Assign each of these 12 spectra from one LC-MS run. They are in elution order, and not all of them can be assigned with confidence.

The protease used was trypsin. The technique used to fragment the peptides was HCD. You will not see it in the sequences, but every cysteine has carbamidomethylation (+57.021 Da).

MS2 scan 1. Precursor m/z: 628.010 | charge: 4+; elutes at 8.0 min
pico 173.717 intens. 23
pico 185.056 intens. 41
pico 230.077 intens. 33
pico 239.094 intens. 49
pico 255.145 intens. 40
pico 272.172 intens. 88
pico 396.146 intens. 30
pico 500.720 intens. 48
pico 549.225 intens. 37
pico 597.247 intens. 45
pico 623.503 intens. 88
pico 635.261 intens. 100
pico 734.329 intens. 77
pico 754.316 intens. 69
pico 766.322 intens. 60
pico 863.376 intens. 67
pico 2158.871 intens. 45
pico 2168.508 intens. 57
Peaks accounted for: {"y(5)": 635.261, "y(6)": 734.329, "y(7)": 863.376, "y(8)(2+)": 500.720, "y(12)(2+)": 766.322, "b(2)": 230.077}
Candidate peptides:
* DNEEHHVDHQEHHEVSDEER via the M+2 peak (0.65)
* DNEEHHVDHQ(deam)EHHEVSDEER via the M+1 peak (0.20)
* DN(deam)EEHHVDHQEHHEVSDEER via the M+1 peak (0.05)

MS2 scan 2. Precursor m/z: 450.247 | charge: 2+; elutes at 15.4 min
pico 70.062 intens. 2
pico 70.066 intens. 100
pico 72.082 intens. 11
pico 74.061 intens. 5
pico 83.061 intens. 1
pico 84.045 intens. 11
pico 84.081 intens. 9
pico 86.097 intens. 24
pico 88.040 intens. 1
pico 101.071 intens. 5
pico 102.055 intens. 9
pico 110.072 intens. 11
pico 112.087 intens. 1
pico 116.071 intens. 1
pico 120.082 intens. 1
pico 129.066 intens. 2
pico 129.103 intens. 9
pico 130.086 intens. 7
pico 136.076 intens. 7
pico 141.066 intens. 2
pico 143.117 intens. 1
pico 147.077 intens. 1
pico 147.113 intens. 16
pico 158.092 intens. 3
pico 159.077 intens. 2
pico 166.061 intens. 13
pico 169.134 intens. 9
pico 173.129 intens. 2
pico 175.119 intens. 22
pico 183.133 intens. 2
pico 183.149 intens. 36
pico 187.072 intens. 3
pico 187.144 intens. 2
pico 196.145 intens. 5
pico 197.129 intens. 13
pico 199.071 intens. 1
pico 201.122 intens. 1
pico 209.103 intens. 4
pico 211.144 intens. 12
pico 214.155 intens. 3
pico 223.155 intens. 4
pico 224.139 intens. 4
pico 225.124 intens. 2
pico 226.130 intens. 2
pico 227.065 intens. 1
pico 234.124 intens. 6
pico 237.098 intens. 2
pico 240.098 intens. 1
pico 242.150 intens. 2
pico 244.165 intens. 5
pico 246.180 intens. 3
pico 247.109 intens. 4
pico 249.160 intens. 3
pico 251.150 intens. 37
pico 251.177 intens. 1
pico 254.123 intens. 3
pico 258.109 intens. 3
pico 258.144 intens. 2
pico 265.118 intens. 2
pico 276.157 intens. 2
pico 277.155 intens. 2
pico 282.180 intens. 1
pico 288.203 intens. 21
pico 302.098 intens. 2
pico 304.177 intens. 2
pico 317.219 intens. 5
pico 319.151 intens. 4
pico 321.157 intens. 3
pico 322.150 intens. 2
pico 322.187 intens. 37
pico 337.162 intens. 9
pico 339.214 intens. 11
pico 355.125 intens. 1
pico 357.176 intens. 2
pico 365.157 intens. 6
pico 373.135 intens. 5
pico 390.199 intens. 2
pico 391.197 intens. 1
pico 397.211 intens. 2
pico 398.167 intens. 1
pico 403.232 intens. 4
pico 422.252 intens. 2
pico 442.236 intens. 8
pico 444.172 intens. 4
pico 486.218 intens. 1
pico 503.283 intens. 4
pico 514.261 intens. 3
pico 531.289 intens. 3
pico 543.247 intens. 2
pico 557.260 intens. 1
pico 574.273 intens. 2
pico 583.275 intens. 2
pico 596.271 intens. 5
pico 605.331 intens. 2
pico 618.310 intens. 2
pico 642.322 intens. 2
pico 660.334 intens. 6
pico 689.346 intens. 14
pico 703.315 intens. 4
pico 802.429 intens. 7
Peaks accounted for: {"y(1)": 147.113, "y(2)": 246.180, "y(3)": 317.219, "y(5)": 503.283, "y(6)": 618.310, "y(7)": 689.346, "y(8)": 802.429, "b(2)": 211.144, "b(3)": 282.180, "b(4)": 397.211, "b(6)": 583.275, "y(1)-H2O": 129.103, "y(1)-NH3": 130.086, "a(2)": 183.149, "int ADA": 258.109, "int DAD": 302.098, "int ADAV": 357.176, "int ADAD": 373.135, "imm. P": 70.066, "imm. V": 72.082, "imm. K-NH3": 84.081, "imm. L/I": 86.097, "imm. D": 88.040}
Candidate peptides:
* PLADADAVK (0.85)

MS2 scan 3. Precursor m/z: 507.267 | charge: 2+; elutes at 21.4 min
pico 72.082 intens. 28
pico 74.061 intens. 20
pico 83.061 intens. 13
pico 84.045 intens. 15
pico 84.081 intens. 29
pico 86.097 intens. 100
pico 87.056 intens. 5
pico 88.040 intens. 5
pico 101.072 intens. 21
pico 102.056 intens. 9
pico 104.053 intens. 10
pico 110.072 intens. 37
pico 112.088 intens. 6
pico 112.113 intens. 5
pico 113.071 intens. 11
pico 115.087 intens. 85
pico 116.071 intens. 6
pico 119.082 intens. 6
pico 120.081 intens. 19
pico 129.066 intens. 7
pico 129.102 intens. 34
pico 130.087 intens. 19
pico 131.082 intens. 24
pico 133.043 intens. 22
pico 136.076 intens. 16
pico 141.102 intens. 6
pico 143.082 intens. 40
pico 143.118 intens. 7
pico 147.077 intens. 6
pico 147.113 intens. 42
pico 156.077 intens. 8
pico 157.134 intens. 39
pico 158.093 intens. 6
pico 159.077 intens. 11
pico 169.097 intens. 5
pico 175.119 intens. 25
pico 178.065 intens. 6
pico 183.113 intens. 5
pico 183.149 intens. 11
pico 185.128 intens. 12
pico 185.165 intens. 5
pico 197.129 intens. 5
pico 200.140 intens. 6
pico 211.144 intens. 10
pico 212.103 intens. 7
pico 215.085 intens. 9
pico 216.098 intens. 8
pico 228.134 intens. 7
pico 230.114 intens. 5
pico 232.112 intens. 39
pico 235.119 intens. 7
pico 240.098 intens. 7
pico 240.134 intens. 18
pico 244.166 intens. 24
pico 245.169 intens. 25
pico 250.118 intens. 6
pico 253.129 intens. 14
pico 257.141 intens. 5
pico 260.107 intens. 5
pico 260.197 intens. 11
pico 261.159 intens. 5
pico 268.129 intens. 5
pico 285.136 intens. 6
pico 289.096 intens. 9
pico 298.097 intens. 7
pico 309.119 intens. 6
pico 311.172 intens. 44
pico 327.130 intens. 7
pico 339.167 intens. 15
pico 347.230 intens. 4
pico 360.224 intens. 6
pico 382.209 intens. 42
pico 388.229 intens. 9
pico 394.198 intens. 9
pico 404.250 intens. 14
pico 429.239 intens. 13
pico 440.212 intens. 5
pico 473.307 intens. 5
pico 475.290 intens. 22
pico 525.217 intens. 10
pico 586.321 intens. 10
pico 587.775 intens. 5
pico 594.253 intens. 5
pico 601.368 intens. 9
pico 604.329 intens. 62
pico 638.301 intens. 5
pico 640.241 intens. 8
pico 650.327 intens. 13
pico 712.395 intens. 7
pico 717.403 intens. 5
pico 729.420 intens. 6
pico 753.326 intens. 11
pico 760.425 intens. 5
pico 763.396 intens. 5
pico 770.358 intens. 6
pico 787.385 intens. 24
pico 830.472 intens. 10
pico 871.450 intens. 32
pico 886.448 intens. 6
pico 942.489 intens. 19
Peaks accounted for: {"y(1)": 147.113, "y(2)": 260.197, "y(3)": 347.230, "y(4)": 404.250, "y(5)": 475.290, "y(6)": 604.329, "y(9)": 871.450, "y(10)": 942.489, "b(2)": 143.082, "b(3)": 240.098, "y(1)-H2O": 129.102, "y(1)-NH3": 130.087, "y(6)-H2O": 586.321, "a(2)": 115.087, "a(3)": 212.103, "int AGS": 216.098, "int N(-nh3)GI": 268.129, "int AN(-nh3)GI": 339.167, "imm. E-H2O": 84.045, "imm. K-NH3": 84.081, "imm. L/I": 86.097, "imm. E": 102.056}
Candidate peptides:
* AAN(-nh3)GIEAGSIK (0.75)

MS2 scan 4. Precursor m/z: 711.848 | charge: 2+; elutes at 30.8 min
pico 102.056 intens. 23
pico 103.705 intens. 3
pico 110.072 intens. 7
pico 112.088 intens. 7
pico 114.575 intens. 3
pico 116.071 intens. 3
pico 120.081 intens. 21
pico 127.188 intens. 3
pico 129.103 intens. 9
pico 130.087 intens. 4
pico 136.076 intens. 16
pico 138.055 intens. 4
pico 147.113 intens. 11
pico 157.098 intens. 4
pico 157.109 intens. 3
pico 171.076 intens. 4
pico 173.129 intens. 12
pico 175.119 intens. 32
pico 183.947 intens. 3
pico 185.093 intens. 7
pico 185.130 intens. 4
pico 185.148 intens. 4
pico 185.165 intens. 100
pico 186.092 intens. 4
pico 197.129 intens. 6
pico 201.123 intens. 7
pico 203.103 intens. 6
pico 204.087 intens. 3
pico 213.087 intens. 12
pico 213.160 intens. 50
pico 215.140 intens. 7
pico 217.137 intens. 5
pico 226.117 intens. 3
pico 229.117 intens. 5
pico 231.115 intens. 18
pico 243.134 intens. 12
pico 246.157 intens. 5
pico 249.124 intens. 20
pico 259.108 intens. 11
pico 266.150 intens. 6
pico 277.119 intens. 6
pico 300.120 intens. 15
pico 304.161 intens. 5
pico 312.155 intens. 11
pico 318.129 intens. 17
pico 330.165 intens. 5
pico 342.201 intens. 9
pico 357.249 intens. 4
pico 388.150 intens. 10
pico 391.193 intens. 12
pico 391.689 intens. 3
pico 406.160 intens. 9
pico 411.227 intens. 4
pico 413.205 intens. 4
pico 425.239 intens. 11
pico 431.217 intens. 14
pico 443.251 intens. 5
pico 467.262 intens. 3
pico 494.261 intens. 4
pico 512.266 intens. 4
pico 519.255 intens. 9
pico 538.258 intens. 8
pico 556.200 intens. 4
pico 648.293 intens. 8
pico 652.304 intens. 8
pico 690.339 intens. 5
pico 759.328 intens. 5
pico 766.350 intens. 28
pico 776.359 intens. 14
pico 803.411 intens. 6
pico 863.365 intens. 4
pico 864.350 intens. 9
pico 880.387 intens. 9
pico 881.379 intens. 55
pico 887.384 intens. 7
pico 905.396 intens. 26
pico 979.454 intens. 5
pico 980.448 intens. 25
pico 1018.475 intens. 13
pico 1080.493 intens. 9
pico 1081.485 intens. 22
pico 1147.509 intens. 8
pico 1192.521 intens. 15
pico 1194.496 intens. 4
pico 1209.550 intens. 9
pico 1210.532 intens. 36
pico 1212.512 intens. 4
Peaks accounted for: {"y(1)": 175.119, "y(2)": 304.161, "y(3)": 391.193, "y(4)": 538.258, "y(5)": 652.304, "y(6)": 766.350, "y(7)": 881.379, "y(8)": 980.448, "y(9)": 1081.485, "y(10)": 1210.532, "b(2)": 213.160, "b(3)": 342.201, "b(4)": 443.251, "y(1)-H2O": 157.109, "y(7)-H2O": 863.365, "y(7)-NH3": 864.350, "y(10)-H2O": 1192.521, "b(4)-H2O": 425.239, "a(2)": 185.165, "int TV-CO": 173.129, "int TV": 201.123, "int VE": 229.117, "int VET-H2O": 312.155, "int VET": 330.165, "imm. E": 102.056, "imm. R-NH3": 112.088, "imm. F": 120.081}
Candidate peptides:
* LVETVN(deam)NNFSER (0.98)

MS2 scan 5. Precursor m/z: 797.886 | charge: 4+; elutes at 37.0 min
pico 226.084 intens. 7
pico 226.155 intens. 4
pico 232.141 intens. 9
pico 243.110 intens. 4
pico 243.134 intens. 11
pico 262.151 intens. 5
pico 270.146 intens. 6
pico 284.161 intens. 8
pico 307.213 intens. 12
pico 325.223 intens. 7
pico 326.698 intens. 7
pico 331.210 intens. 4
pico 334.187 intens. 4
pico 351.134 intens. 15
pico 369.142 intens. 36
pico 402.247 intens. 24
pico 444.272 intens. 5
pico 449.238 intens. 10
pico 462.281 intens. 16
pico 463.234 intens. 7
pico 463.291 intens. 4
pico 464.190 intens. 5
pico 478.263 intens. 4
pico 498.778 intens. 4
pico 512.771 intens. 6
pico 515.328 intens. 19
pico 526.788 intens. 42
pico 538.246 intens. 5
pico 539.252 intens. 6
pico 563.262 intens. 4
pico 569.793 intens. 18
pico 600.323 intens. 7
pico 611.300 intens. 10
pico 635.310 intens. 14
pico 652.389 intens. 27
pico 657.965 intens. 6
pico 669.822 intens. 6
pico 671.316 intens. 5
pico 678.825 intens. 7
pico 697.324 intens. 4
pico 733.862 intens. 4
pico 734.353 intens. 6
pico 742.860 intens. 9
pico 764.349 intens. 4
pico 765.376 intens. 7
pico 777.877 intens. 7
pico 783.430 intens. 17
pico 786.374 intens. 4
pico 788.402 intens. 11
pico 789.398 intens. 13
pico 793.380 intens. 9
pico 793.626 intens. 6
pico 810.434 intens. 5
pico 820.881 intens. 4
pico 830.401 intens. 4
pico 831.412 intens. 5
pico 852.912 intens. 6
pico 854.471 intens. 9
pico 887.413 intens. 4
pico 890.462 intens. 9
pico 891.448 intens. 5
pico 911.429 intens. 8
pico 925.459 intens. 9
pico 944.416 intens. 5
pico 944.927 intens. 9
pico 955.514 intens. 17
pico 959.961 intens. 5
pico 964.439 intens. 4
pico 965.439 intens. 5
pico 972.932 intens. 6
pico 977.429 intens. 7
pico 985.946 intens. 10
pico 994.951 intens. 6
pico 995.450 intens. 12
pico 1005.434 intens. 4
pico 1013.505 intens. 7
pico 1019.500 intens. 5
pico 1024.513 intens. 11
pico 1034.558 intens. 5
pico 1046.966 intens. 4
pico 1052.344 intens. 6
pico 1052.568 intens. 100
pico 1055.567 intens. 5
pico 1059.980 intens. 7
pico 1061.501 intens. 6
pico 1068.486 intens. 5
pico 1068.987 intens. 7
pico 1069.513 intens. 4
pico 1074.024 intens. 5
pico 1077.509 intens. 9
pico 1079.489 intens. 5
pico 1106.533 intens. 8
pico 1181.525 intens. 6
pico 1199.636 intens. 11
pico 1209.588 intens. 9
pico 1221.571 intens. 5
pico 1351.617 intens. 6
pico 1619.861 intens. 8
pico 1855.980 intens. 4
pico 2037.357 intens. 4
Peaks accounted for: {"y(2)": 232.141, "y(3)": 331.210, "y(4)": 402.247, "y(5)": 515.328, "y(6)": 652.389, "y(6)(2+)": 326.698, "y(7)": 783.430, "y(8)": 854.471, "y(9)": 955.514, "y(9)(2+)": 478.263, "y(10)": 1052.568, "y(10)(2+)": 526.788, "y(11)": 1199.636, "y(11)(2+)": 600.323, "y(14)(2+)": 765.376, "y(17)(3+)": 611.300, "y(18)(2+)": 959.961, "b(2)": 226.155, "b(3)": 325.223, "b(4)": 462.281, "b(7)": 788.402, "b(8)": 925.459, "b(8)(2+)": 463.234, "b(9)(2+)": 512.771, "b(10)(2+)": 569.793, "b(11)(2+)": 635.310, "b(12)(2+)": 678.825, "b(13)(2+)": 742.860, "b(14)(2+)": 786.374, "b(17)(2+)": 944.416, "b(18)(2+)": 994.951, "b(19)(2+)": 1068.486, "y(10)-H2O": 1034.558, "b(3)-H2O": 307.213, "b(4)-H2O": 444.272, "b(12)-H2O(2+)": 669.822, "b(13)-H2O(2+)": 733.862, "b(13)-NH3(2+)": 734.353, "b(15)-H2O(2+)": 820.881, "b(18)-H2O(2+)": 985.946, "b(19)-NH3(2+)": 1059.980, "parent-NH3(4+)": 793.380, "int PTA": 270.146, "int PVH": 334.187, "int HPND": 464.190, "int PTAMH": 538.246, "int PNDHV": 563.262, "int PTAMH iso1": 539.252, "parent-NH3(4+) iso1": 793.626, "b(18)(2+) iso1": 995.450, "b(19)(2+) iso1": 1068.987}
Candidate peptides:
* KPVHPNDHVNMSQSSNDTFPTAMHIAVGR via the M+1 peak (0.98)

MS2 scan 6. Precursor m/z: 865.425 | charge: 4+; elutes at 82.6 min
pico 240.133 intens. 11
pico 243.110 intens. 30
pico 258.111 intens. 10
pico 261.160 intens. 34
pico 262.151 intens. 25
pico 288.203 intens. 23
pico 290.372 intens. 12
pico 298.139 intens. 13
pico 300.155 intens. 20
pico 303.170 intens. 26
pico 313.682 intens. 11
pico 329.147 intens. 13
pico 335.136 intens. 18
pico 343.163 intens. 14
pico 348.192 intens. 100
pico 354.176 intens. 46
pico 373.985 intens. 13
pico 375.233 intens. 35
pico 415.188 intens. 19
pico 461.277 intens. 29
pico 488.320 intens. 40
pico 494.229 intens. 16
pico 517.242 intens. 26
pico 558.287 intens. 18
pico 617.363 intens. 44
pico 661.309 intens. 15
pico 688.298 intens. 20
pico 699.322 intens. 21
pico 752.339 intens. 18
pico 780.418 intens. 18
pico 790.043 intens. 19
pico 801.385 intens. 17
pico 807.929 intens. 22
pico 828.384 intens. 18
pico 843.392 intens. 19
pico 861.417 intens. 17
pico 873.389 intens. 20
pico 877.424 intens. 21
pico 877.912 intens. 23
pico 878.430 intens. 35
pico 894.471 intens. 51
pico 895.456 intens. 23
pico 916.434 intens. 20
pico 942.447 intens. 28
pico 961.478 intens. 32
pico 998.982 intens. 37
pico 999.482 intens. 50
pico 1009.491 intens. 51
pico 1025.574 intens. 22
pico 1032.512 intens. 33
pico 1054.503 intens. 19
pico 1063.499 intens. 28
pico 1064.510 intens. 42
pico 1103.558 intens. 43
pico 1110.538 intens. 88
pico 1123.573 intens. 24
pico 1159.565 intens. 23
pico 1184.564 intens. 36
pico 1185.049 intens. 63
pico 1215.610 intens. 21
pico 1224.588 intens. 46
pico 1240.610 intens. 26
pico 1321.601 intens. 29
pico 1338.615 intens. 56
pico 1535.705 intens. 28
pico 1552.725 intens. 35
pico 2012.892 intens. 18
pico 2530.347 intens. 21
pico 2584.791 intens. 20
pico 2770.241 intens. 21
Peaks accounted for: {"y(2)": 262.151, "y(3)": 375.233, "y(4)": 488.320, "y(5)": 617.363, "y(6)": 780.418, "y(7)": 894.471, "y(8)": 1009.491, "y(9)": 1110.538, "y(10)": 1224.588, "y(11)": 1338.615, "y(13)": 1552.725, "b(3)": 348.192, "b(4)": 461.277, "b(10)": 1159.565, "y(11)-NH3": 1321.601, "y(11)-NH3(2+)": 661.309, "y(13)-NH3": 1535.705, "int LDA": 300.155, "int DVN": 329.147, "int YGN": 335.136, "int NLD": 343.163, "int PQQ": 354.176, "int PQQY": 517.242}
Candidate peptides:
* SLFLVDMPQQYGNLDAIDVNNTDNYEILSR via the M+1 peak (0.90)

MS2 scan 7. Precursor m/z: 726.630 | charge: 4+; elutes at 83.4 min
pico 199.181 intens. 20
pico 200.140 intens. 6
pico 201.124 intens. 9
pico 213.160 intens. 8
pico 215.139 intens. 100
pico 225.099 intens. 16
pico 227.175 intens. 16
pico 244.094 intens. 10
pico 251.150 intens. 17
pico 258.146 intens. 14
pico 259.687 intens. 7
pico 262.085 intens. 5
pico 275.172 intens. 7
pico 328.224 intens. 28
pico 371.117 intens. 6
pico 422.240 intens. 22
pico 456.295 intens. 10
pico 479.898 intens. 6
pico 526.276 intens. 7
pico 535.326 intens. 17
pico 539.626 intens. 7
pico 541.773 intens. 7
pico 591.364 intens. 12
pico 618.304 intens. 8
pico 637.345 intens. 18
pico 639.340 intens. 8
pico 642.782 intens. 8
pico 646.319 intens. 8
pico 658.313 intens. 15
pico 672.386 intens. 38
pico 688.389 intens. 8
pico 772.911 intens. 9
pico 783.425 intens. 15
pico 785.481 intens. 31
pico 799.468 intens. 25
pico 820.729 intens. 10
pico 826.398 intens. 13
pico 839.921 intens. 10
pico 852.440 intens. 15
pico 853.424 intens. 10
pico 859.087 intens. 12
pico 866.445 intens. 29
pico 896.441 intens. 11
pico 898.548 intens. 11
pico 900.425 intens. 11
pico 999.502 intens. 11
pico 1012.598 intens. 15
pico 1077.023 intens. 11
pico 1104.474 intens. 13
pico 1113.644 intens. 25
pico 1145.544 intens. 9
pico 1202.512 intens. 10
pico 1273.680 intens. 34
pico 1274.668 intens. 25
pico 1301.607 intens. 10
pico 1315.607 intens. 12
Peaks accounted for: {"y(2)": 275.172, "y(3)": 422.240, "y(4)": 535.326, "y(5)": 672.386, "y(7)": 898.548, "y(8)": 1012.598, "y(9)": 1113.644, "y(10)": 1273.680, "y(10)(2+)": 637.345, "y(18)(2+)": 1077.023, "y(19)(2+)": 1145.544, "y(22)(3+)": 859.087, "b(2)": 215.139, "b(3)": 328.224, "y(2)-NH3": 258.146, "int LL-CO": 199.181, "int LV": 213.160, "int SH": 225.099, "int LL": 227.175, "int QD": 244.094, "int IH": 251.150, "int CT": 262.085, "int HLFQ": 526.276}
Candidate peptides:
* TLLVVSHSQDFMN(deam)GVCTNIIHLFQK via the M+1 peak (0.65)
* TLLVVSHSQDFMNGVCTNIIHLFQK via the M+2 peak (0.20)

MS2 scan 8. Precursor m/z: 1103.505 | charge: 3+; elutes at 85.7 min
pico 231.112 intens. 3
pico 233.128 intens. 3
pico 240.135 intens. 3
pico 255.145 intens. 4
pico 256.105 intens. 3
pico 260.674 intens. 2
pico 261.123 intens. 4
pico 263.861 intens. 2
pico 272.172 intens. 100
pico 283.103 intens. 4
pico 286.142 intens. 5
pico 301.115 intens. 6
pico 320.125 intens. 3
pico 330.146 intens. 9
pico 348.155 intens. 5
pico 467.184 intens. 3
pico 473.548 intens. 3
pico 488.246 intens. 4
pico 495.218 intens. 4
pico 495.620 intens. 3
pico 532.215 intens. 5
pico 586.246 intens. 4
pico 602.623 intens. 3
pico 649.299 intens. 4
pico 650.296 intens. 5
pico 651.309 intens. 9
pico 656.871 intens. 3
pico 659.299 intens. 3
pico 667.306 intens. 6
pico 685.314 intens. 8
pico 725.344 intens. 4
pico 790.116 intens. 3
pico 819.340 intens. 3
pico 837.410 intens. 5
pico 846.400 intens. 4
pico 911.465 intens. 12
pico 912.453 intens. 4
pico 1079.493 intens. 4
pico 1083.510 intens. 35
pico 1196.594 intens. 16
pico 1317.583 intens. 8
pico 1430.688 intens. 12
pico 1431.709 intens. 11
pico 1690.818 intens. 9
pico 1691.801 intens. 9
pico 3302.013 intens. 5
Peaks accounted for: {"y(2)": 272.172, "y(4)": 488.246, "y(5)": 651.309, "y(7)": 911.465, "y(9)": 1083.510, "y(10)": 1196.594, "y(12)": 1430.688, "y(14)": 1690.818, "b(3)": 301.115, "b(6)": 586.246, "b(7)": 685.314, "y(2)-NH3": 255.145, "b(3)-H2O": 283.103, "b(5)-H2O": 467.184, "b(7)-H2O": 667.306, "b(9)-H2O": 837.410, "int PY-CO": 233.128, "int PY": 261.123, "int PST": 286.142, "int GDF": 320.125, "int PYS-H2O": 330.146, "int PYS": 348.155}
Candidate peptides:
* EGNPSTVGLSCNSAENPYSFIGDFLYTDPR via the M+1 peak (0.85)

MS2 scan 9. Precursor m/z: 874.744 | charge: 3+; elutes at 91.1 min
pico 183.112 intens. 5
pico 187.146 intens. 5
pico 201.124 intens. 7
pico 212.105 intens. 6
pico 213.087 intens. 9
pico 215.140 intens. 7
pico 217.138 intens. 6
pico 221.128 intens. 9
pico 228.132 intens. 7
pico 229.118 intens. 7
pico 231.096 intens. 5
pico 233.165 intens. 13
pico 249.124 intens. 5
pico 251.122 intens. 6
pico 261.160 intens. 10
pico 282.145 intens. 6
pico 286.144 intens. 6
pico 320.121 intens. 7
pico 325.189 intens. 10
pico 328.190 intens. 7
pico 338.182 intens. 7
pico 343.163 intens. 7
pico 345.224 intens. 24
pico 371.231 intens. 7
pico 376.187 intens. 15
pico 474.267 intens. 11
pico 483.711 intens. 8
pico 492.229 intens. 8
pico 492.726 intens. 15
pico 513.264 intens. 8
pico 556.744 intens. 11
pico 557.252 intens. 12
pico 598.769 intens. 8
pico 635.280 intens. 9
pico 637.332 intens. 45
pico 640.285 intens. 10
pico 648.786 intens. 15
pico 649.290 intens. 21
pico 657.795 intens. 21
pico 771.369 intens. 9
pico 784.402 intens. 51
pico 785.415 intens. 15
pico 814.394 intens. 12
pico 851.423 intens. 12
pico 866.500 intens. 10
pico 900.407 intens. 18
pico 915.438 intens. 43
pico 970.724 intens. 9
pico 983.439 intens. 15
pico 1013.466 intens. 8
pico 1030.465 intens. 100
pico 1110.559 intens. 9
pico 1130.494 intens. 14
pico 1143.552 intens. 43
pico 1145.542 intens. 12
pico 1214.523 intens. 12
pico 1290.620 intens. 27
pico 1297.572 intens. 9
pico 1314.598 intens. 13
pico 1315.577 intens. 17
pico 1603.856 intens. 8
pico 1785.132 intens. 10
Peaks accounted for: {"y(3)": 345.224, "y(4)": 474.267, "y(5)": 637.332, "y(6)": 784.402, "y(7)": 915.438, "y(8)": 1030.465, "y(9)": 1143.552, "y(10)": 1290.620, "y(16)(2+)": 983.439, "b(2)": 229.118, "b(3)": 286.144, "b(5)": 513.264, "b(8)": 771.369, "b(9)": 900.407, "b(11)": 1130.494, "b(7)-NH3": 640.285, "b(12)-NH3": 1214.523, "b(13)-H2O": 1314.598, "b(13)-NH3": 1315.577, "a(2)": 201.124, "int ET-H2O": 213.087, "int TF-CO": 221.128, "int LN": 228.132, "int ET": 231.096, "int FI-CO": 233.165, "int TF": 249.124, "int FI": 261.160, "int FID": 376.187}
Candidate peptides:
* LN(deam)GLNGSNETETTFIDMFYEGLR (0.80)
* LNGLN(deam)GSNETETTFIDMFYEGLR (0.10)

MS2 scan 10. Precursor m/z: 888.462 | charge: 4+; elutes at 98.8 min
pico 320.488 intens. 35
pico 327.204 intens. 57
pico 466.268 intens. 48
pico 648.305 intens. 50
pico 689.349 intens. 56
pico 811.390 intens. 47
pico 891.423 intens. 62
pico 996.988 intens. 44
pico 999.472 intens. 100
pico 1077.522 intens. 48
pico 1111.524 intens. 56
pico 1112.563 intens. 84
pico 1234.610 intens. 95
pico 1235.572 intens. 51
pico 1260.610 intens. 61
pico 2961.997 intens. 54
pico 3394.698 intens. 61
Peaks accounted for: {"y(8)": 891.423, "y(11)": 1234.610, "y(30)": 3394.698, "b(9)": 999.472, "b(10)": 1112.563}
Candidate peptides:
* RDLEEAVADLFSQN(deam)LIYKPIPVFLMDNEAAK (0.35)
* RDLEEAVADLFSQNLIYKPIPVFLMDNEAAK via the M+1 peak (0.15)
* RDLEEAVADLFSQ(deam)NLIYKPIPVFLMDNEAAK (0.10)

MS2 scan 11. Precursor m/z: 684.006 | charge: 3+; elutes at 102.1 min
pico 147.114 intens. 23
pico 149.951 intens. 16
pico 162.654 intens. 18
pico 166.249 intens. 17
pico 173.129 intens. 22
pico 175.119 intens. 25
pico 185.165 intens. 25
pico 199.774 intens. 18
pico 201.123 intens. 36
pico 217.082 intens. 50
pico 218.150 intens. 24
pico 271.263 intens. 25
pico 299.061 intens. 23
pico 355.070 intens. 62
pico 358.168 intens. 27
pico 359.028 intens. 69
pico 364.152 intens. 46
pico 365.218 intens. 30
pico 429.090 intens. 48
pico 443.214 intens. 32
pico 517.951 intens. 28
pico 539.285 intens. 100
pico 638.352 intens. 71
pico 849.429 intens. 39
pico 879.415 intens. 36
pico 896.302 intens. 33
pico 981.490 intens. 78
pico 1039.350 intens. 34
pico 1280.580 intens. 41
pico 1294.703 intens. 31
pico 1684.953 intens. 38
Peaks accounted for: {"y(1)": 147.114, "y(2)": 218.150, "y(3)": 365.218, "y(5)": 539.285, "y(6)": 638.352, "y(9)": 981.490, "b(2)": 217.082, "b(3)": 364.152, "y(2)-NH3": 201.123, "y(8)-NH3": 849.429, "int VDDI": 443.214}
Candidate peptides:
* TDFLSEQFVDDIVSSFAK via the M+2 peak (0.90)

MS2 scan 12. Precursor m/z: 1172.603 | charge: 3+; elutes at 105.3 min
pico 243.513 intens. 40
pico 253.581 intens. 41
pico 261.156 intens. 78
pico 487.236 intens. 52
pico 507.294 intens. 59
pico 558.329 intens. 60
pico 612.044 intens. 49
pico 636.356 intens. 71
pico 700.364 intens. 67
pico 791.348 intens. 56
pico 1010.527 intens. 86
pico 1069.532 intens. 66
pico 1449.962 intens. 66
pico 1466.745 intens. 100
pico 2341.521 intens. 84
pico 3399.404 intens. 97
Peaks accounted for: {"y(2)": 261.156, "y(4)": 507.294, "y(9)": 1010.527, "y(14)": 1466.745, "b(5)-H2O": 487.236, "b(7)-NH3": 700.364}
Candidate peptides:
* NATAFLVANSVNTSDYPLVAGQASIFLDGAFVNK via the M+1 peak (0.50)